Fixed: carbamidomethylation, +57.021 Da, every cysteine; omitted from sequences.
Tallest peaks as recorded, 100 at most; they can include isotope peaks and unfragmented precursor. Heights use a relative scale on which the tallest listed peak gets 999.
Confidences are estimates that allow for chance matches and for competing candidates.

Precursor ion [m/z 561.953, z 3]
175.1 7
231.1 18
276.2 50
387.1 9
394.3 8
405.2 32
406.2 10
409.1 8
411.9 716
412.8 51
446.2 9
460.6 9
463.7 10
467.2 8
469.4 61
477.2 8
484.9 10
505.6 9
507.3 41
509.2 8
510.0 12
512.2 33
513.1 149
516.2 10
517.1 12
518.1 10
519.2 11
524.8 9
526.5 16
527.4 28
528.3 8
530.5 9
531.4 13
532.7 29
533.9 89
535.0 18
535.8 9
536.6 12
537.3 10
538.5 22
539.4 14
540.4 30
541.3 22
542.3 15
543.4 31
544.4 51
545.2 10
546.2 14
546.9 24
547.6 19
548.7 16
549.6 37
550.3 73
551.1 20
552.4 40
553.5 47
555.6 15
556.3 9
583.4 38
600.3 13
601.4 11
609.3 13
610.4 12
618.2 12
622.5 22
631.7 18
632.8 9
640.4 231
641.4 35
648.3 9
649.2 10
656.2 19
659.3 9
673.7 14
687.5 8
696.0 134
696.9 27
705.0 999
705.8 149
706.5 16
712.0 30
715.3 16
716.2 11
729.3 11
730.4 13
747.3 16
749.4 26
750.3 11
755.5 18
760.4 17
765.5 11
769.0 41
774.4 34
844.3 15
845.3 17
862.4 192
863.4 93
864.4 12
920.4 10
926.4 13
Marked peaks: y7++ 411.9; y8++ +D 469.4; y9++ +E 533.9; y10++ +V 583.4; y11++ +N 640.4; y12++ +E 705.0; y13++ +K 769.0; y13+++ 513.1; b2+ +FK 276.2; b3+ +E 405.2; b7+ 862.4; y12-H2O++ 696.0; b3+ iso1 406.2; b7+ iso1 863.4
Top candidate: FKENVEDGRASIYR, 99%
Modifications: none
Theoretical neutral mass: 1682.8376 Da
Matched intensity: 63%
Bond coverage: 7 of 13
Source protein: Dimethylaniline monooxygenase [N-oxide-forming] 2 (Fmo2, Q8K2I3)
Protein positions: 43-56
Residues whose order the peaks leave open: G8-R14

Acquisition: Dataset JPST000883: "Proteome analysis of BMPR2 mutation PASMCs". The sample is from Mus musculus. Experimental condition: material: pulmonary artery smooth muscle cells; treatment: hypoxia. Cleaved with trypsin. The spectra were recorded on Orbitrap Fusion ETD. Expect fragment mass errors of up to 0.5 m/z.